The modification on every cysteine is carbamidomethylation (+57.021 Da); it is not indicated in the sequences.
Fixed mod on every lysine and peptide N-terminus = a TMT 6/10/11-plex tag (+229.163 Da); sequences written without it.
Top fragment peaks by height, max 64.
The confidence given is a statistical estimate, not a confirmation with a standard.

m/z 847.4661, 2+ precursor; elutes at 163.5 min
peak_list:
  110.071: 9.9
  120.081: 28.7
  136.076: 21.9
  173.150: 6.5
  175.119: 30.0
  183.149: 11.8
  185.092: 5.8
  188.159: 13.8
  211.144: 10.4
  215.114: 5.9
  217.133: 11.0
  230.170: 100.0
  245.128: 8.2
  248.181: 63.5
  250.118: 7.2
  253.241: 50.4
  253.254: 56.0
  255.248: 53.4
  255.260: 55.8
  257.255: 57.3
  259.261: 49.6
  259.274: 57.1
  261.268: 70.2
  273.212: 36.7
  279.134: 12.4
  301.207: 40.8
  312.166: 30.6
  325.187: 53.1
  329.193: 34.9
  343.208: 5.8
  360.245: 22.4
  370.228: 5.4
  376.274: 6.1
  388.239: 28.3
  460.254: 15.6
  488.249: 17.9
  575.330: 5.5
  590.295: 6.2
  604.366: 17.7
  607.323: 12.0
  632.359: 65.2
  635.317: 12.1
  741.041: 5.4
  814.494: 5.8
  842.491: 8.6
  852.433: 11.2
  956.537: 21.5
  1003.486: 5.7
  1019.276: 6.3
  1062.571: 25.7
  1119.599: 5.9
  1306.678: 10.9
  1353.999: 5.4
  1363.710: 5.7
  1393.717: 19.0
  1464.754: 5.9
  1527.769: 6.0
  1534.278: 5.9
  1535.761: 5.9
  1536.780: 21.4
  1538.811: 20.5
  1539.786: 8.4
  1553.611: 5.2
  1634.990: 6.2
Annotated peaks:
- y1, 175.119
- y3, 329.193
- y5, 575.330
- y7, 852.433
- y9, 1062.571
- y11, 1306.678
- y12, 1393.717
- b1, 301.207
- b2, 388.239
- b4, 632.359
- b6, 842.491
- b7, 956.537
- b8, 1119.599
- y2-NH3, 215.114
- y3-NH3, 312.166
- b2-H2O, 370.228
- a1, 273.212
- a2, 360.245
- a4, 604.366
- PLN internal, 325.187
- PLNY internal, 488.249
- PLNYF internal, 635.317
- immonium F, 120.081
- immonium Y, 136.076
- whole tag, 230.170
Peptide call: ASPFPLNYFVPGR 0.99
Modified residues: only the fixed ones
Precursor error: -0.8 ppm
Share of listed intensity explained: 46%
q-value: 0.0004
Species: Mytilus galloprovincialis
Order taken from the database: P3-F4, P5-L6, F9-V10, P11-G12

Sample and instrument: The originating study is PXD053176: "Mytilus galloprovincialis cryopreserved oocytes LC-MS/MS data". Sampled organism(s): Mytilus galloprovincialis. Sample conditions: material: oocytes; multiplexed conditions: seawater control, DMSO 1.5 M, ethylene glycol 1.5 M, each cryoprotectant with flash freezing or monitored slow freezing; fraction: 8. Digest: trypsin. Spectra from LTQ Orbitrap Elite.